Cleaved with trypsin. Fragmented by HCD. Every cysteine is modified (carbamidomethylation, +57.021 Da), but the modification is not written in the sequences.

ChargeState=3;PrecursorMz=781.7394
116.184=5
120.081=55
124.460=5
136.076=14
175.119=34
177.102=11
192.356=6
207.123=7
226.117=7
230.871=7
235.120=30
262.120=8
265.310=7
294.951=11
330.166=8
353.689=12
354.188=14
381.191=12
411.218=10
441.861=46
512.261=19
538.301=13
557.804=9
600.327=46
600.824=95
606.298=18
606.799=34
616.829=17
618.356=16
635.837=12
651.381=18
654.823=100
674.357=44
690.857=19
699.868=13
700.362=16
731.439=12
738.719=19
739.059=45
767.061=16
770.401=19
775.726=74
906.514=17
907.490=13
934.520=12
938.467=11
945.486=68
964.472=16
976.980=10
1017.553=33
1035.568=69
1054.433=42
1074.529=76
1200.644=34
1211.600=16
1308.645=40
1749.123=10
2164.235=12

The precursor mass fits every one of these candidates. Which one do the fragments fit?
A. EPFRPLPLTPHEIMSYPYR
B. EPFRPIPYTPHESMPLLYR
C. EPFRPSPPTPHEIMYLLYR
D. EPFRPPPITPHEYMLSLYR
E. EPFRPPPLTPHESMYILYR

Best fit: D
b and y ions with a match: 1 for A, 1 for B, 1 for C, 13 for D and 11 for E.

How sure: firm, 99%
Fragment ions:
ion	m/z
y1	175.12
y4	538.30
y5	651.38
y7	945.49
y8	1074.53
y9	1211.60
y9²⁺	606.30
y10	1308.65
y10²⁺	654.82
y18³⁺	738.72
b7²⁺	411.22
b8	934.52
b9	1035.57
b12²⁺	699.87
b4-H2O	512.26
b6-H2O²⁺	353.69
b9-H2O	1017.55
b10-H2O²⁺	557.80
b12-H2O²⁺	690.86
b16-NH3²⁺	938.47
prec-H2O³⁺	775.73
int PH-CO	207.12
int PH	235.12
imm. F	120.08
imm. Y	136.08
y18³⁺ isotope	739.06